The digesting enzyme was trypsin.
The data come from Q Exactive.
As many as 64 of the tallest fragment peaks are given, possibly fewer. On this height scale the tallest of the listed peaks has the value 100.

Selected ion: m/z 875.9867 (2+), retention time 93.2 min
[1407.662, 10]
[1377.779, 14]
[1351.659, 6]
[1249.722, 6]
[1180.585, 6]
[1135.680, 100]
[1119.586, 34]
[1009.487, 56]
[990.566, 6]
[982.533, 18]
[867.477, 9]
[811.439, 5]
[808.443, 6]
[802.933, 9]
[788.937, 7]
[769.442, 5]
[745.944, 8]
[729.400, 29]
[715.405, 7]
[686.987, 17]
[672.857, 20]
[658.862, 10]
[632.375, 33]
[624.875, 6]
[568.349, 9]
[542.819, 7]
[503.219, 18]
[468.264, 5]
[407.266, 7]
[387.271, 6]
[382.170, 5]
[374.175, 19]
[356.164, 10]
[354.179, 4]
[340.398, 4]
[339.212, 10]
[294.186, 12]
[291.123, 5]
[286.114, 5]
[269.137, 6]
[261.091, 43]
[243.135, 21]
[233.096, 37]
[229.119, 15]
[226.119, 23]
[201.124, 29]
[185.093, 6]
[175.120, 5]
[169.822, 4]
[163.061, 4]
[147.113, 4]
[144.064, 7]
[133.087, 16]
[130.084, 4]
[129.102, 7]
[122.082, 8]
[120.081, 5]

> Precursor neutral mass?
By the relation M = (m/z − 1.00728) × 2, M is 1749.959 Da.

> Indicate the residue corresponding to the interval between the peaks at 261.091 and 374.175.
The residue mass of leucine or isoleucine (L/I) is 113.084, which matches the gap of 113.084.

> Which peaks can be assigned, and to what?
{"147.113": "y1", "294.186": "y2", "407.266": "y3", "632.375": "y5", "769.442": "y6", "1135.680": "y9", "568.349": "y9²⁺", "624.875": "y10²⁺", "1377.779": "y11", "745.944": "y12²⁺", "261.091": "b2", "374.175": "b3", "503.219": "b4", "982.533": "b8", "1119.586": "b9", "672.857": "b11²⁺", "729.400": "b12²⁺", "802.933": "b13²⁺", "129.102": "y1-H2O", "130.084": "y1-NH3", "356.164": "b3-H2O", "808.443": "b7-H2O", "233.096": "a2", "867.477": "precursor-NH3²⁺", "226.119": "internal PQ", "243.135": "internal IE", "120.081": "immonium F"}

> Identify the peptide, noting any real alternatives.
1. EMIELPLRHPQLFK (99%)

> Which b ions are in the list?
b2, b3, b4, b8, b9, b11, b12 and b13.

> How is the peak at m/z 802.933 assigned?
m/z 802.933 is assigned as b13²⁺, that is, the first 13 residues (EMIELPLRHPQLF), charge 2+.

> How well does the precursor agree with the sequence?
The m/z calculates to 875.9873, so the error is -0.7 ppm.

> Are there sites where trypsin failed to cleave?
1 missed: after R8.